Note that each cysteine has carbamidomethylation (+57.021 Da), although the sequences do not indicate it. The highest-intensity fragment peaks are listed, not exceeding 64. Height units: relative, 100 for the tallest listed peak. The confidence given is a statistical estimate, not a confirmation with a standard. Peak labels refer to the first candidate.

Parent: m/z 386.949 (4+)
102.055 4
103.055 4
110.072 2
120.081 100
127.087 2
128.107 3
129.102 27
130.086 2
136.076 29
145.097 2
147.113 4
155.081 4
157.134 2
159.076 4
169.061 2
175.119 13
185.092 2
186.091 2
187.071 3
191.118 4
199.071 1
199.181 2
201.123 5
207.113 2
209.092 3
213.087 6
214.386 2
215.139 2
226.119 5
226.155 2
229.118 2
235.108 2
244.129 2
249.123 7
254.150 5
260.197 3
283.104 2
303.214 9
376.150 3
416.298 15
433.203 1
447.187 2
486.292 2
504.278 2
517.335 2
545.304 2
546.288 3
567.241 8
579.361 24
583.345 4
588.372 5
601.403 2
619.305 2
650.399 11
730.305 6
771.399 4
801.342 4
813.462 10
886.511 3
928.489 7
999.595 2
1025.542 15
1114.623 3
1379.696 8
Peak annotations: Imm-E at 102.055 | Imm-F at 120.081 | Imm-Y at 136.076 | y1+ at 175.119 | PD-CO internal at 185.092 | YA-CO internal at 207.113 | PD internal at 213.087 | KP internal at 226.155 | YA internal at 235.108 | DK internal at 244.129 | a2+ at 249.123 | y2+ at 303.214 | PDY internal at 376.150 | y3+ at 416.298 | PDYA internal at 447.187 | y4+ at 579.361 | y5+ at 650.399 | y6+ at 813.462 | y7+ at 928.489 | y8+ at 1025.542 | y11-H2O+ at 1379.696
Leading candidate: FEDKPDYAYLKR
Match confidence: 0.99
PTMs: none | Calculated mass: 1543.7671 Da | Bond coverage: 8 of 11 | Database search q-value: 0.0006 | Residues the ladder does not order: F1-K4

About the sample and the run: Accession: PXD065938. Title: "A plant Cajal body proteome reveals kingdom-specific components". The analysed material came from Nicotiana benthamiana. Conditions of this sample: material: leaf; extract: streptavidin-enriched biotinylated proteins; treatment: biotin labelling; method: Q Exactive HF, top7; pooled peak list. Digested with trypsin. Fragment m/z values are singly charged equivalents where a charge could be assigned, and as recorded otherwise.